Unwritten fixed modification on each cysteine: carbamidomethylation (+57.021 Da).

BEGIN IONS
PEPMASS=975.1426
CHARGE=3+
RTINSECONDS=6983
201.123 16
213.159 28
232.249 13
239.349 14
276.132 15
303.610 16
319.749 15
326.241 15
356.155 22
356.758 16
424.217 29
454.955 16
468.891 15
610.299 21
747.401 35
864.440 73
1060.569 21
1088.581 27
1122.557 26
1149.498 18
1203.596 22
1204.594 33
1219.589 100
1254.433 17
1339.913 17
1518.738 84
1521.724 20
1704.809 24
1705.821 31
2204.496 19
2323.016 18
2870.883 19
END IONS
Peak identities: 424.217 y3; 864.440 y7; 1219.589 y11; 610.299 y11++; 213.159 b2; 1203.596 b10; 1518.738 b13; 1704.809 b14; 201.123 internal SI; 356.155 internal PSGN; 1204.594 b10 M+1; 1705.821 b14 M+1
Candidate: VLEEFSRQVDSIDWPSGNPETINYK - 0.90
Mods: none; Chemical formula: C130H195N33O44; Precursor mass error: +0.8 ppm; From protein: YKT6 v-SNARE homolog (S. cerevisiae) (YKT6, A0A671Y4I5); Location: 114-138; Taxon: Sparus aurata; Measured neutral mass: 2922.406 Da; Order not shown by the fragments: V1-L2, E3-D10, S11-D13, P15-N18, P19-I22, N23-K25

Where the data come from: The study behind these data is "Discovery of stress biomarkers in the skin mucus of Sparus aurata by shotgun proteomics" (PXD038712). The analysed material came from Sparus aurata. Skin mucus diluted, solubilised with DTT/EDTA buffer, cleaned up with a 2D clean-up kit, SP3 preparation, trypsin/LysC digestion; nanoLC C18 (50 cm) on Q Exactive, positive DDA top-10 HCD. Sample details: material: skin mucus; treatment: hypoxia. The peptides come from proteins digested with trypsin. The instrument in this experiment was Q Exactive.